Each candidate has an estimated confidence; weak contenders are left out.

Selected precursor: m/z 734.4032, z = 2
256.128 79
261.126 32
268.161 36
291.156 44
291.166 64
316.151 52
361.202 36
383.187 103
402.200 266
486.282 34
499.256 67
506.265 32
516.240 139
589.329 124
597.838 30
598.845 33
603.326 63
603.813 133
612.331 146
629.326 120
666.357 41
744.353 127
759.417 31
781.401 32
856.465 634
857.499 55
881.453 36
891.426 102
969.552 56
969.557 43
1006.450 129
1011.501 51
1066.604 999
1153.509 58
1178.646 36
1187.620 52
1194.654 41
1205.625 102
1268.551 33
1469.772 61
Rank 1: TTAQPLPGVEIWR
Confidence: confident
Mods: none | Formula: C67H106N18O19 | Calculated monoisotopic mass: 1466.7882 Da | Share of listed intensity explained: 59% | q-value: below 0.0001 | Organism: Caulobacter vibrioides | Residues the ladder does not order: T1-A3, G8-V9, E10-I11, W12-R13
Fragment ions: 256.128 is b3-H2O, 361.202 is y2, 402.200 is b4, 499.256 is b5, 589.329 is y10-NH3++, 597.838 is y10++, 603.326 is y4, 612.331 is b6, 759.417 is y6, 856.465 is y7, 969.552 is y8, 1066.604 is y9, 1194.654 is y10
Likely also present: LSDFDFDLPEDR, 2+, precursor 734.83. Ions: 316.151 is b3, 516.240 is y4, 629.326 is y5, 744.353 is y6, 891.426 is y7, 1006.450 is y8, 1268.551 is y10

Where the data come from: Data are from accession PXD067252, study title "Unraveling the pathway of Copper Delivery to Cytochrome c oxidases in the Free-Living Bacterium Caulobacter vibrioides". Organism of origin: Caulobacter vibrioides NA1000. Experimental condition: strain: NA1000; material: whole cells. The digest was prepared with trypsin. Source instrument: timsTOF Pro.